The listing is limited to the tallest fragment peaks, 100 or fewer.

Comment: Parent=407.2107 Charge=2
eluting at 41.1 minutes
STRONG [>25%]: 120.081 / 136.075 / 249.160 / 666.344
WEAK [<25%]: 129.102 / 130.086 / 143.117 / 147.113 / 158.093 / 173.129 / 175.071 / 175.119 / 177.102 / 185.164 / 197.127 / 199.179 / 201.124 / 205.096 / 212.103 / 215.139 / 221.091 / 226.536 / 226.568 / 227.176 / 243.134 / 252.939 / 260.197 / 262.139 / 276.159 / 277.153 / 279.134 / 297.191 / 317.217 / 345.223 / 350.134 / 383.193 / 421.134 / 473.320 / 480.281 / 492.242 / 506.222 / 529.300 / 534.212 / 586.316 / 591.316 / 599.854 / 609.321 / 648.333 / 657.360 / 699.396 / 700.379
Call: FGEYGLK (99%)
Formula: C39H56N8O11; Matched intensity: 63%; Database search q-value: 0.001; Organism: Fervidobacterium changbaicum; Observed mass: 812.407 Da; Specificity: one end was not made by the enzyme
Annotated peaks: 120.08 (imm. F), 129.10 (y1-H2O), 130.09 (y1-NH3), 136.08 (imm. Y), 147.11 (y1), 177.10 (a2), 205.10 (b2), 221.09 (internal-YG), 260.20 (y2), 317.22 (y3), 350.13 (internal-GEY), 480.28 (y4), 591.32 (y5-H2O), 609.32 (y5), 648.33 (y6-H2O), 666.34 (y6)

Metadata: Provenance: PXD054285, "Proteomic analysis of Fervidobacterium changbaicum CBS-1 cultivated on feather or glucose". The material is from Fervidobacterium changbaicum. Experimental condition: strain: CBS-1; genome: CP026721. Proteolysis was carried out with trypsin. Mass spectrometer: Orbitrap Exploris 480.